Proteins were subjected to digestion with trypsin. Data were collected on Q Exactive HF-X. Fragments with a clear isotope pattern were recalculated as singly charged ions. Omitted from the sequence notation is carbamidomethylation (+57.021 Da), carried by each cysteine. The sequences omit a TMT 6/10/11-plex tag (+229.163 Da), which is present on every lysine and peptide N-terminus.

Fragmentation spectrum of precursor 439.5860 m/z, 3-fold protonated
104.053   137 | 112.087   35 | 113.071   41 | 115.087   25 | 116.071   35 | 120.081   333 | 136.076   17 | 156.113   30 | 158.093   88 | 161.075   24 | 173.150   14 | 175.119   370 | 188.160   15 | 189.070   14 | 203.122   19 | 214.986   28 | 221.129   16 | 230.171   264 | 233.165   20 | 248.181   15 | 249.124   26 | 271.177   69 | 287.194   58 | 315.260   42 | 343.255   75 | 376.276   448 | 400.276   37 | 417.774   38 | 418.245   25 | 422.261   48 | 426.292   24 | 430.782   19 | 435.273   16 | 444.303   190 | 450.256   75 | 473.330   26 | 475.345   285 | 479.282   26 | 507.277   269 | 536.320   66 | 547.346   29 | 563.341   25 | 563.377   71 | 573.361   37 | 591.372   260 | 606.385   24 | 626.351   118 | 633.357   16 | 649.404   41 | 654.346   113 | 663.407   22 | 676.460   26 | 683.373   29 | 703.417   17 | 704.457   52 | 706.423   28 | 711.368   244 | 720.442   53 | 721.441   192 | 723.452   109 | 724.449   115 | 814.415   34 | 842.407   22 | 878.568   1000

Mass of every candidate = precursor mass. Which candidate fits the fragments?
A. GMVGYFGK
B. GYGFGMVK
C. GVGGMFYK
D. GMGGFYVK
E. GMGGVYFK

B, peptide GYGFGMVK. Matched ions (b and y): 3 for A, 10 for B, 2 for C, 5 for D and 3 for E.

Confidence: secure, 99%
Labelled peaks: y1 (376.276) | y2 (475.345) | y3 (606.385) | y4 (663.407) | b1 (287.194) | b2 (450.256) | b3 (507.277) | b4 (654.346) | b5 (711.368) | b6 (842.407) | a2 (422.261) | a3 (479.282) | a4 (626.351) | a5 (683.373) | a6 (814.415) | immonium M (104.053) | immonium F (120.081) | immonium Y (136.076) | intact tag (230.171)